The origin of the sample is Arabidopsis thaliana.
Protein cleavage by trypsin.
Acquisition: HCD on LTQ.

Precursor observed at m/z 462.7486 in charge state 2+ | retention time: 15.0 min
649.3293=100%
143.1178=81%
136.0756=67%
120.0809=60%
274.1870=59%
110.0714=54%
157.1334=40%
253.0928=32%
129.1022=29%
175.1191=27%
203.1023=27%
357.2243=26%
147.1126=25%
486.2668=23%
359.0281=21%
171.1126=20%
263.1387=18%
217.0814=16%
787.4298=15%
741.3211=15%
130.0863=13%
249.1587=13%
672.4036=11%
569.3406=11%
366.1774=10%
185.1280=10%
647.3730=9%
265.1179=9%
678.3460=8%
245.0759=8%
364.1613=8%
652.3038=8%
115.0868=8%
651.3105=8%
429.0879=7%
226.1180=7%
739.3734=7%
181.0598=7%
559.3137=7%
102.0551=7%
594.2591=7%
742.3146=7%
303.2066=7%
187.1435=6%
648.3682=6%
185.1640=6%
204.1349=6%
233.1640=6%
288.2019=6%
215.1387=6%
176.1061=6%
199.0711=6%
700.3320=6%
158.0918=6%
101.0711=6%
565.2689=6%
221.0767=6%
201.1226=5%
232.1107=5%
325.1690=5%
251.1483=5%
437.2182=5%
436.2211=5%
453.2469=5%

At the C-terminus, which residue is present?
The residue is arginine (R).

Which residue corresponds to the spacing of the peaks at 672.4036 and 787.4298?
The match is aspartate (D): gap 115.0262, residue mass 115.0269.

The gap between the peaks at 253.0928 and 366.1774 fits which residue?
Measured gap 113.0846 versus residue mass 113.0841: a match to leucine or isoleucine (L/I).

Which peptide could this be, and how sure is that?
1. HDIIGDVR: confident

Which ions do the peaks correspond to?
110.0714 [immonium H]; 158.0918 [y1-NH3]; 175.1191 [y1]; 253.0928 [b2]; 274.1870 [y2]; 366.1774 [b3]; 559.3137 [y5]; 651.3105 [b6]; 672.4036 [y6]; 787.4298 [y7]

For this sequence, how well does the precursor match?
Using the theoretical m/z of 462.7485, one obtains an error of +0.2 ppm.

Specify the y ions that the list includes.
y1, y2, y5, y6 and y7.

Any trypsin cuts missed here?
Missed sites: 0.